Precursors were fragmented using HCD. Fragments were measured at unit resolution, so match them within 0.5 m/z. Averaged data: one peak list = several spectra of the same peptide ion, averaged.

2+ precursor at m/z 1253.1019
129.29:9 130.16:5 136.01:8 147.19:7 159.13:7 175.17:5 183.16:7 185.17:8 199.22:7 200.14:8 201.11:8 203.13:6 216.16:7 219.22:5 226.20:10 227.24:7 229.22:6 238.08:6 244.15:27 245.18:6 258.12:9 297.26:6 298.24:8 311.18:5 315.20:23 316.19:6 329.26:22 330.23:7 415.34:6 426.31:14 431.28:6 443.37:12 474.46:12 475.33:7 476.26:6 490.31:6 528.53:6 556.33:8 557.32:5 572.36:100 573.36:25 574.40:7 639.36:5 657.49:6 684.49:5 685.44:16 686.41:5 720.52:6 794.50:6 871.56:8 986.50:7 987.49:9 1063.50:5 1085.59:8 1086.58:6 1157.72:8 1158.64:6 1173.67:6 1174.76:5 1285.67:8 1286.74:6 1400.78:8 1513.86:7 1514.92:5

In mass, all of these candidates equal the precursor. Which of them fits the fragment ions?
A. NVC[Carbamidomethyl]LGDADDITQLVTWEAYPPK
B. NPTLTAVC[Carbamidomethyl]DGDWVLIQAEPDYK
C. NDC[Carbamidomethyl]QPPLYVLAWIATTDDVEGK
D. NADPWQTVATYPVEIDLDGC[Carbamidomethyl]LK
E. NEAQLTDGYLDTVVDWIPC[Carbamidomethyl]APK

Chosen: E (NEAQLTDGYLDTVVDWIPC[Carbamidomethyl]APK). Matches (b and y ions) = 4 for A, 2 for B, 1 for C, 1 for D and 15 for E.

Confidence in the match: very strong
Ions assigned: y1 +K = 147.19 | y4 +C[Carbamidomethyl]AP = 475.33 | y5 +P = 572.36 | y6 +I = 685.44 | y7 +W = 871.56 | y8 +D = 986.50 | y9 +V = 1085.59 | y11 +TV = 1285.67 | y12 +D = 1400.78 | y13 +L = 1513.86 | b4 = 443.37 | b5 +L = 556.33 | b6 +T = 657.49 | y1-H2O = 129.29 | b4-NH3 = 426.31 | b6-H2O = 639.36 | a2 = 216.16 | a4 = 415.34 | y2-H2O or b2-H2O = 226.20 | b2 or y2 = 244.15 | b3 or y3 = 315.20 | Imm-Y = 136.01 | Imm-W = 159.13 | y5 13C = 573.36 | y6 13C = 686.41 | y9 13C = 1086.58 | y11 13C = 1286.74 | y13 13C = 1514.92